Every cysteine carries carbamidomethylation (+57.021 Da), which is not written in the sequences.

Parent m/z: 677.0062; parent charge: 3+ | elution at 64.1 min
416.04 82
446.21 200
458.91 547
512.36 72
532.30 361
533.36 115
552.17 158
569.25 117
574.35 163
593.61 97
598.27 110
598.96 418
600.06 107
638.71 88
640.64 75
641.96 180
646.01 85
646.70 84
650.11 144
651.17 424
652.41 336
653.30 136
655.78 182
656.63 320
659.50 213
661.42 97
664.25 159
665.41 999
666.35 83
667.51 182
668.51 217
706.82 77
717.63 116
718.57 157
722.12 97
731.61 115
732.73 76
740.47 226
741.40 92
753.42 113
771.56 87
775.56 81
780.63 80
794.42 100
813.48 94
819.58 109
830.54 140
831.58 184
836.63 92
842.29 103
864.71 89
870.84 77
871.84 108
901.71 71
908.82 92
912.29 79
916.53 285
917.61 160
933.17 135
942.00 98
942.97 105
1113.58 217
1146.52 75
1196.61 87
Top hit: QVLEVVSQDDPTWWQAK
ID confidence: secure
Chemical formula: C92H137N23O29 | Precursor mass error: +0.7 ppm | Bond coverage: 8 of 16 | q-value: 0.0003 | Precursor neutral mass: 2027.997 Da | Residues the ladder does not order: Q1-V2, L3-E4, S7-Q8, W14-K17
Assigned peaks: 532.30 y4, 718.57 y5, 819.58 y6, 916.53 y7, 458.91 y7++, 1146.52 y9, 780.63 y13++, 901.71 y15++, 668.51 b6, 1113.58 b10, 656.63 b12++, 933.17 b16-H2O++, 942.00 b16++ or y16-H2O++, 533.36 y4 13C, 917.61 y7 13C

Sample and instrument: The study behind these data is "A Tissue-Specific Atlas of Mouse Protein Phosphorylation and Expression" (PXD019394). The origin of the sample is Mus musculus. Experimental condition: run type: fraction series; material: brain; extract: whole proteome, in-gel tryptic digest; fraction: 6. Protein digestion was performed with trypsin. Fragment spectra were generated by CID and measured on LTQ Orbitrap. The fragment scans are low resolution (about ±0.5 m/z).